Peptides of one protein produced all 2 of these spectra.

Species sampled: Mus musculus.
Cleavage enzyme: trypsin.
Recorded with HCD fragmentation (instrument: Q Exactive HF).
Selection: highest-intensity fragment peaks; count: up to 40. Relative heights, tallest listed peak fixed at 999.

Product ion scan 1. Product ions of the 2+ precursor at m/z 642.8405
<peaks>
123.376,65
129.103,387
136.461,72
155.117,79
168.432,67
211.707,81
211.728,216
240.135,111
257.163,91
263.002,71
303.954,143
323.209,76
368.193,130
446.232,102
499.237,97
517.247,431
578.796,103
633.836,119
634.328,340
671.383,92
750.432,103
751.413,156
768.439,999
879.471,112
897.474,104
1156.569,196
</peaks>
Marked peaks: 446.232 (y(4)); 671.383 (y(6)); 768.439 (y(7)); 897.474 (y(8)); 1156.569 (y(11)); 578.796 (y(11)^2+); 257.163 (b(3)); 517.247 (b(5)); 129.103 (y(1)-18); 751.413 (y(7)-17); 879.471 (y(8)-18); 240.135 (b(3)-17); 499.237 (b(5)-18); 633.836 (prec-18^2+); 634.328 (prec-17^2+); 323.209 (int PPK)
Peptide: KGAMEPPKGNQK
Conf.: almost certain

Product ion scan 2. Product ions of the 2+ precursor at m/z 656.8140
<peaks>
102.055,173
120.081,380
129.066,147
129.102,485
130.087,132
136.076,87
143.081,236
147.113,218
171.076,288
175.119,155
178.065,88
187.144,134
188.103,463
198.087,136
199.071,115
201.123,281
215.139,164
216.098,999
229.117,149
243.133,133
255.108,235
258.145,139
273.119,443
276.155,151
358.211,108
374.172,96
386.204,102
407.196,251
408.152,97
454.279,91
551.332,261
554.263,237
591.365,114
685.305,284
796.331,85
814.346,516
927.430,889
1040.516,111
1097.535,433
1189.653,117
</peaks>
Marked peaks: 147.113 (y(1)); 276.155 (y(2)); 407.196 (y(3)); 554.263 (y(4)); 685.305 (y(5)); 814.346 (y(6)); 927.430 (y(7)); 1040.516 (y(8)); 1097.535 (y(9)); 216.098 (b(2)); 273.119 (b(3)); 386.204 (b(4)); 129.102 (y(1)-18); 130.087 (y(1)-17); 258.145 (y(2)-18); 796.331 (y(6)-18); 198.087 (b(2)-18); 199.071 (b(2)-17); 255.108 (b(3)-18); 188.103 (a(2)); 358.211 (a(4)); 215.139 (int IE-28); 243.133 (int IE); 374.172 (int IEM); 102.055 (E immonium); 120.081 (F immonium)
Peptide: NTGIIEMFMEK
Conf.: highly likely

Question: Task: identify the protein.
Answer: Myomesin-1 (Myom1, Q62234).